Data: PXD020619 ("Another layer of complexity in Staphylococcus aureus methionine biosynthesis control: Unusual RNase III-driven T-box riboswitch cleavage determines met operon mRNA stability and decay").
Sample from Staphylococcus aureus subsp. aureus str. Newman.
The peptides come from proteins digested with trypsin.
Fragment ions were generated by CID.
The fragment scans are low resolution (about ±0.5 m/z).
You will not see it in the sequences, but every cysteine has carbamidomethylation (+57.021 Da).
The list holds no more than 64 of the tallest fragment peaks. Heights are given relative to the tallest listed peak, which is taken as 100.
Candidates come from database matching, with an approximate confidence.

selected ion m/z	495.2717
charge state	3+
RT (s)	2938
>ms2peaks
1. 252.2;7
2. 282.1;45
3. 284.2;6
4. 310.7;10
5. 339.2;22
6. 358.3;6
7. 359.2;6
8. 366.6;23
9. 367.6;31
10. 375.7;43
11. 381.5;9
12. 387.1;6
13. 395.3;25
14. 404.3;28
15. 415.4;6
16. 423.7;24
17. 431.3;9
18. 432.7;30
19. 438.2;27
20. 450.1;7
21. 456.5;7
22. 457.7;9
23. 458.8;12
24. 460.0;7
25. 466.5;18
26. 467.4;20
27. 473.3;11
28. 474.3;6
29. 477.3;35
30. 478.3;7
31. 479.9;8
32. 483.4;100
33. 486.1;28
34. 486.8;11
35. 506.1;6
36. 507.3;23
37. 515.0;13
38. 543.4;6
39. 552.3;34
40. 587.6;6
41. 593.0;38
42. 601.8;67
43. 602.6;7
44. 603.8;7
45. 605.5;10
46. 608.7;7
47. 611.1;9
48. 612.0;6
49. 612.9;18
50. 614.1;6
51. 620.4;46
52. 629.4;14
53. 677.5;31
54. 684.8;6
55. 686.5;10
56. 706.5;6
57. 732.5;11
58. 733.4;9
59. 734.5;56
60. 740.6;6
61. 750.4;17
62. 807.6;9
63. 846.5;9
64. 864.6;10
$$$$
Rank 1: HVNVGLGGPTNGVPR(+10)
Match confidence: secure
Lower-ranked matches: none in contention
Mods: a heavy SILAC label on R15 | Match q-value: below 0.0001 | Source protein: Formate--tetrahydrofolate ligase (fhs, A6QHR5) | Species: Staphylococcus aureus
Fragment annotation: 282.1 y2, 310.7 b6(2+), 339.2 b7(2+), 367.6 b8(2+), 375.7 y7(2+), 404.3 y8(2+), 432.7 y9(2+), 438.2 y4, 457.7 b10-H2O(2+), 507.3 b5, 515.0 b11-H2O(2+), 543.4 b12-H2O(2+), 552.3 y5, 593.0 b13-H2O(2+), 601.8 b13(2+), 620.4 b6, 677.5 b7, 734.5 b8, 750.4 y7, 807.6 y8, 864.6 y9